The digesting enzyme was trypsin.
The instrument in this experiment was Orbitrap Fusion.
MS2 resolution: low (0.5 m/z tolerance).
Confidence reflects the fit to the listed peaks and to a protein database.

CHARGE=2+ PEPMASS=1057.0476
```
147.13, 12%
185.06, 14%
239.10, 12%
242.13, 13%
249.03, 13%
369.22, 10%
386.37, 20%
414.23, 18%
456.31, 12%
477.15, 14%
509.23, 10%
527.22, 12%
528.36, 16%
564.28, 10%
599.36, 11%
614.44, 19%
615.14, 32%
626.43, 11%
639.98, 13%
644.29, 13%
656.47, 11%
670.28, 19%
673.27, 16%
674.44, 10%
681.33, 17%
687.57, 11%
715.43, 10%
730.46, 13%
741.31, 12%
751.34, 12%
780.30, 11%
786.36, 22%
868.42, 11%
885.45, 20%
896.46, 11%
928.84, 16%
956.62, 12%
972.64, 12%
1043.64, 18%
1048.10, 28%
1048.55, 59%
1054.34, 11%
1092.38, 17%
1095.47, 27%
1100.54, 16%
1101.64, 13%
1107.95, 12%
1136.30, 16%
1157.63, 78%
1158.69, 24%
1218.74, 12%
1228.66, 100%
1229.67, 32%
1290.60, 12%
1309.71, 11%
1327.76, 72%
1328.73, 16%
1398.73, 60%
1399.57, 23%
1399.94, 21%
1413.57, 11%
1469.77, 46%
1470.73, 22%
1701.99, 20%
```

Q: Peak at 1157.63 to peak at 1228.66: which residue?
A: Observed 71.03, residue mass 71.04, matched to alanine (A).

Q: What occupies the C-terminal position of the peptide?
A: It is arginine (R).

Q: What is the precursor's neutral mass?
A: First m/z − 1.00728, then × 2: 2112.081 Da.

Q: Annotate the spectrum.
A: 477.15 y4, 614.44 y5, 615.14 y12^2+, 626.43 b6-H2O, 644.29 b6, 687.57 a7, 715.43 b7, 786.36 b8, 868.42 b9-NH3, 885.45 b9, 956.62 b10, 1043.64 y9, 1048.10 precursor-H2O^2+, 1100.54 y10, 1101.64 y10 iso1, 1157.63 y11, 1158.69 y11 iso1, 1228.66 y12, 1229.67 y12 iso1, 1309.71 y13-H2O, 1327.76 y13, 1328.73 y13 iso1, 1398.73 y14, 1399.57 y14 iso1, 1469.77 y15, 1470.73 y15 iso1, 1701.99 y17

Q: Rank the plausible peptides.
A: VAIQTMAAVAGGTQSLHTNSR
Conf.: 0.99

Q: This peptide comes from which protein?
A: Methylmalonyl-CoA mutase, large subunit (Nmar_0954, A9A2D9), residues 323 to 343.

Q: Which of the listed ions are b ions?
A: b6, b7, b8, b9 and b10.

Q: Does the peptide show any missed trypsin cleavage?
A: Count: 0.